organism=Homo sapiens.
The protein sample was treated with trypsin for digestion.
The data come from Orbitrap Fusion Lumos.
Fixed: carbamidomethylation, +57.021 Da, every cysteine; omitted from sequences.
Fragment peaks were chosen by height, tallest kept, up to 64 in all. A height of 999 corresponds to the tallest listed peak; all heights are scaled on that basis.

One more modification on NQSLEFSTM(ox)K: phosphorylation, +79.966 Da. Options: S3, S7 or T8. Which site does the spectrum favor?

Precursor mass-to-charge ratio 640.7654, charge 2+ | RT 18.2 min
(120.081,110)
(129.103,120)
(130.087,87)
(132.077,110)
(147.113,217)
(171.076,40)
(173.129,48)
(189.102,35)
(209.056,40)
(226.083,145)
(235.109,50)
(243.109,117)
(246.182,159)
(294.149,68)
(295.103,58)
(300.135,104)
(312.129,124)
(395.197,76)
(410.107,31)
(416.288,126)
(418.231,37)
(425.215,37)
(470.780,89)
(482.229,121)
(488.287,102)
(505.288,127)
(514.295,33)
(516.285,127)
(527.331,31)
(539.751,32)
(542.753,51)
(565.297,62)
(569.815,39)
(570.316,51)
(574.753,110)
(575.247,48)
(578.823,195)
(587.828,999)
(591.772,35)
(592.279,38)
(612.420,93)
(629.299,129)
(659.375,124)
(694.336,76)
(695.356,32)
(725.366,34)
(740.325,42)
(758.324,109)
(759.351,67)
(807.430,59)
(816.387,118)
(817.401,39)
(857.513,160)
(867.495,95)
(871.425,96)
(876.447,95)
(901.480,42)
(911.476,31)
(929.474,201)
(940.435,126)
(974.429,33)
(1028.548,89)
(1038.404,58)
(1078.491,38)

The evidence from y_4 at 482.229, y_5 at 629.299 and y_7 at 871.425 fits S3 and not S7. y_4 at 482.229, y_5 at 629.299 and y_7 at 871.425 will fit S3 but will not fit T8. NQS(ph)LEFSTM(ox)K, modified at S3.

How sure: almost certain
Marked peaks:
120.081	immonium F
129.103	y_1-H2O
130.087	y_1-NH3
147.113	y_1
226.083	b_2-NH3
243.109	b_2
294.149	y_2
312.129	b_3-H3PO4
395.197	y_3
410.107	b_3
418.231	y_4-CH4SO
425.215	b_4-H3PO4
482.229	y_4
565.297	y_5-CH4SO
591.772	precursor-H3PO4++
592.279	precursor-H3PO4++ iso1
629.299	y_5
740.325	y_6-H2O
807.430	y_7-CH4SO
871.425	y_7
974.429	y_8-CH4SO